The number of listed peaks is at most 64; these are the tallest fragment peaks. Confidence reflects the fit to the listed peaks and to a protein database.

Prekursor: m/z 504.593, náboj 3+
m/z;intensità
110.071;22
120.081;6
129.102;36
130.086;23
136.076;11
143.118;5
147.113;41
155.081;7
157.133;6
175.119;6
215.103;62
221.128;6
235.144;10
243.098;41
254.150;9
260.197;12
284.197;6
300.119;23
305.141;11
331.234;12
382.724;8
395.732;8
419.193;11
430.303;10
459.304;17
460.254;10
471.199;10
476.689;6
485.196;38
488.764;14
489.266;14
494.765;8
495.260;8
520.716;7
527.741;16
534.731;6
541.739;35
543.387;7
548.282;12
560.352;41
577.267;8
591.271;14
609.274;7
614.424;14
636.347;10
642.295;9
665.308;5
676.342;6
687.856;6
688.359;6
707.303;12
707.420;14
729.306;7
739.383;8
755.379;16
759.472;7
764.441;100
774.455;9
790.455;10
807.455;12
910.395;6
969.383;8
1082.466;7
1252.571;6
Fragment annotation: 110.071 immonium H, 129.102 y1-H2O, 130.086 y1-NH3, 147.113 y1, 260.197 y2, 284.197 int AIV, 305.141 b6 2+, 331.234 y3, 430.303 y4, 485.196 b9 2+, 541.739 b10 2+, 543.387 y5, 591.271 b11 2+, 609.274 b6, 614.424 y6, 687.856 y13 2+, 688.359 y13 2+ M+1, 774.455 y7, 969.383 b9, 1082.466 b10, 1252.571 b12
Interpretation: HGNKGDEC[Carbamidomethyl]AIVAIK [99%]
Modifications: carbamidomethylation on C8
Chemical formula: C63H106N20O21S
Share of listed intensity explained: 35%
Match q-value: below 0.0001
Protein match: 6,7-dimethyl-8-ribityllumazine synthase (ribH, A0A0T7AQ11)
Position in protein: 141-154
Taxon: Prevotella intermedia
Measured neutral mass: 1510.757 Da
Order not shown by the fragments: G2-D6

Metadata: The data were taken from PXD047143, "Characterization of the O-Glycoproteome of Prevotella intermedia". Sample organism: Prevotella intermedia ATCC 25611 = DSM 20706. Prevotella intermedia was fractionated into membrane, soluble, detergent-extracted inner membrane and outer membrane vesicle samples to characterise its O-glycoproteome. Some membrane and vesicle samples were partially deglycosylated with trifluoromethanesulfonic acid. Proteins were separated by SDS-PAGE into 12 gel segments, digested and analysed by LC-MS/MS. Sample details: strain: ATCC 25611. The sample was digested using trypsin. Instrument | Orbitrap Fusion Lumos.